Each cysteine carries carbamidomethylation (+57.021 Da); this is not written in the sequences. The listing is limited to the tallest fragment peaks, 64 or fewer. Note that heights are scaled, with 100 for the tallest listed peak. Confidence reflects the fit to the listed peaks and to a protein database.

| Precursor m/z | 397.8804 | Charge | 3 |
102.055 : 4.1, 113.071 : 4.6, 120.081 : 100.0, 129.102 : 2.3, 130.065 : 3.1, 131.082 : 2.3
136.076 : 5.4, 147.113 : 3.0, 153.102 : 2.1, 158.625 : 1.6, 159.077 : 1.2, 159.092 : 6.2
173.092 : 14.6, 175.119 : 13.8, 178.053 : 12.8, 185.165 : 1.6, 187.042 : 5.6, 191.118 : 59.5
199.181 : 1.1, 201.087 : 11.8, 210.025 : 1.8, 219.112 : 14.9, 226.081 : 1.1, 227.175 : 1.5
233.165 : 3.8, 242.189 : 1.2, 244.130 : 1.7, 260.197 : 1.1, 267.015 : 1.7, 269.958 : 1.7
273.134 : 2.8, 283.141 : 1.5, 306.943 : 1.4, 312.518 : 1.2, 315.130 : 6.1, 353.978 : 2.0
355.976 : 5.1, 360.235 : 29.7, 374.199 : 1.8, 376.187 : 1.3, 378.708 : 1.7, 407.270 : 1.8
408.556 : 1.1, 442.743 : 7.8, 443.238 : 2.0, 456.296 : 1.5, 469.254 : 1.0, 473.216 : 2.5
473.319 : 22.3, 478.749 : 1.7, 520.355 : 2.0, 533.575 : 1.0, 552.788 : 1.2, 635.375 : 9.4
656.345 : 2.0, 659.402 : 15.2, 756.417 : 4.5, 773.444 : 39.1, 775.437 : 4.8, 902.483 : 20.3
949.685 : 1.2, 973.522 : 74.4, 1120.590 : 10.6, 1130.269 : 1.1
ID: AFAENWLGKR (prob. 99%)
Elemental formula: C55H82N16O14
Mass error: -0.2 ppm
Matched intensity: 81%
Bond coverage: 8 of 9
From protein: Succinate--CoA ligase [ADP-forming] subunit beta (sucC, P0A838)
Protein positions: 71-80
Marked peaks: 175.119 y(1), 360.235 y(3), 473.319 y(4), 659.402 y(5), 773.444 y(6), 902.483 y(7), 973.522 y(8), 1120.590 y(9), 374.199 y(9)+++, 219.112 b(2), 456.296 y(4)-NH3, 756.417 y(6)-NH3, 378.708 y(6)-NH3++, 442.743 y(7)-H2O++, 443.238 y(7)-NH3++, 478.749 y(8)-NH3++, 191.118 a(2), 173.092 int. AE-CO, 201.087 int. AE, 315.130 int. AEN, 102.055 Imm-E, 120.081 Imm-F, 159.092 Imm-W

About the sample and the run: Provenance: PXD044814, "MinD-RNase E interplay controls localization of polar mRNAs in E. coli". Derived from Escherichia coli. The peptides come from proteins digested with trypsin. Spectra from Q Exactive Plus. Where isotope peaks gave a fragment's charge, it was converted to its singly charged m/z.